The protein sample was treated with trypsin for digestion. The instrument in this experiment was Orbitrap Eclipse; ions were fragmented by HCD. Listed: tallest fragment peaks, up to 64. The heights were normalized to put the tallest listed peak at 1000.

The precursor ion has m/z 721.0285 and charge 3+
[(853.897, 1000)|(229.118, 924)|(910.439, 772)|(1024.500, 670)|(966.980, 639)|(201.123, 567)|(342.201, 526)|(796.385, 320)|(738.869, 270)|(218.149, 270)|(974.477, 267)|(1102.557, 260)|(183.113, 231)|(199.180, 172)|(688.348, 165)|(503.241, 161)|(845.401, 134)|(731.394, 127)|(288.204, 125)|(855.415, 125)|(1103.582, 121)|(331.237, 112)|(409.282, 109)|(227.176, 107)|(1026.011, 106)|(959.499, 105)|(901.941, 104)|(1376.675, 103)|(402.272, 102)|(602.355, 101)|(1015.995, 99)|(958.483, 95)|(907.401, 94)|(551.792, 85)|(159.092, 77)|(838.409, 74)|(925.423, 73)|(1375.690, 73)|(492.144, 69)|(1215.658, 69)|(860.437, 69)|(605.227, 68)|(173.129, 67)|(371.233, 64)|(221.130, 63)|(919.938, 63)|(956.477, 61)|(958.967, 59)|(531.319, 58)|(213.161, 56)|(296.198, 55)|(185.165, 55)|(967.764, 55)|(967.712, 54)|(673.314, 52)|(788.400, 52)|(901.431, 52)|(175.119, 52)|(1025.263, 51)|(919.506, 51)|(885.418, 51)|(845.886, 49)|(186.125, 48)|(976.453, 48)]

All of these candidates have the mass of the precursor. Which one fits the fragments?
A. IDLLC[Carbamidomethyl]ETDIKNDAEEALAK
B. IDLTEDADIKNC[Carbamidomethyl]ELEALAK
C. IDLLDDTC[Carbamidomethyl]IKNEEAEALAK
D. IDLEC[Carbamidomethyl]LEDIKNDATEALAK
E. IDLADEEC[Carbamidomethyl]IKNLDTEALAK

C, sequence IDLLDDTC[Carbamidomethyl]IKNEEAEALAK.

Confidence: 0.99
Peak assignments:
- internal LL-CO, 199.18
- a2+, 201.12
- y2+, 218.15
- internal LL, 227.18
- b2+, 229.12
- y3+, 331.24
- b3+, 342.20
- y4+, 402.27
- y5+, 531.32
- y10++, 551.79
- y6+, 602.36
- y12++, 688.35
- y7+, 731.39
- y13++, 738.87
- y14++, 796.39
- y15++, 853.90
- y8+, 860.44
- y16-H2O++, 901.43
- b16-NH3++, 907.40
- y16++, 910.44
- y9-H2O+, 956.48
- y17++, 966.98
- y9+, 974.48
- y18-NH3++, 1016.00
- y18++, 1024.50
- y11+, 1215.66
- y12+, 1375.69